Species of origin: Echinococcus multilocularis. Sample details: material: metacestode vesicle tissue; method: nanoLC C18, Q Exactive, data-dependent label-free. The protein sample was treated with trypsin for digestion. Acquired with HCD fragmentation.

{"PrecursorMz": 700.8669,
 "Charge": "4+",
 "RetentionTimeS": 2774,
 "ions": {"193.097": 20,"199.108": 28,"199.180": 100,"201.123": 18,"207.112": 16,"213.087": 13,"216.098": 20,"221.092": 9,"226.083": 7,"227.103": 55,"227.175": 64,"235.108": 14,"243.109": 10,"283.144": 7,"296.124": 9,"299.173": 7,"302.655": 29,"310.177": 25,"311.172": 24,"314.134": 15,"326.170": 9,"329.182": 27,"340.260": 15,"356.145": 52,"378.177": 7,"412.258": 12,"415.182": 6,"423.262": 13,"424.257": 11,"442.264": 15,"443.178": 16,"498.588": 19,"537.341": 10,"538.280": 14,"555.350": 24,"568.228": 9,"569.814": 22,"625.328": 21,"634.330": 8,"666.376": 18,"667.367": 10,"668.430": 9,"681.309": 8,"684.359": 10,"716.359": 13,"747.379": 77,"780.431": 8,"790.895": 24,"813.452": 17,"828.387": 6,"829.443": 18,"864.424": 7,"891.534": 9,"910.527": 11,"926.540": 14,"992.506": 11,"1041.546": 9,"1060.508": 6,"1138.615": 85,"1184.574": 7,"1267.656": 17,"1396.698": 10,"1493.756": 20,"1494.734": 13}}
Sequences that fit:
1. LILSQIGQGYFSPEEPDLFKDIYK	99%
Monoisotopic mass: 2799.4371 Da
Matched intensity: 86%
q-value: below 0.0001
Protein's organism: Echinococcus multilocularis
Stretches of unproven order: S4-Q5, G7-G9, Y23-K24
Explained peaks: 193.097: int. GY-CO, 199.108: int. PE-CO, 199.180: a2, 201.123: int. LS, 207.112: int. FS-CO, 213.087: int. PD, 216.098: int. SQ, 221.092: int. GY, 227.103: int. PE, 227.175: b2, 235.108: int. FS, 243.109: int. GQG, 296.124: int. SPE-H2O, 299.173: int. QIG, 310.177: y2, 311.172: int. LSQ-H2O, 314.134: int. SPE, 326.170: int. PDL, 329.182: int. LSQ, 340.260: b3, 356.145: int. PEE, 423.262: y3, 442.264: int. ILSQ, 443.178: int. SPEE, 498.588: y12³⁺, 537.341: b5-H2O, 538.280: y4, 555.350: b5, 568.228: int. PEEPD, 569.814: y9²⁺, 625.328: y10-H2O²⁺, 634.330: y10²⁺, 666.376: y5, 668.430: b6, 681.309: int. PEEPDL, 716.359: int. PDLFKD, 747.379: y12²⁺, 790.895: y13²⁺, 813.452: y6, 864.424: y14²⁺, 910.527: b9, 926.540: y7, 1041.546: y8, 1138.615: y9, 1267.656: y10, 1396.698: y11, 1493.756: y12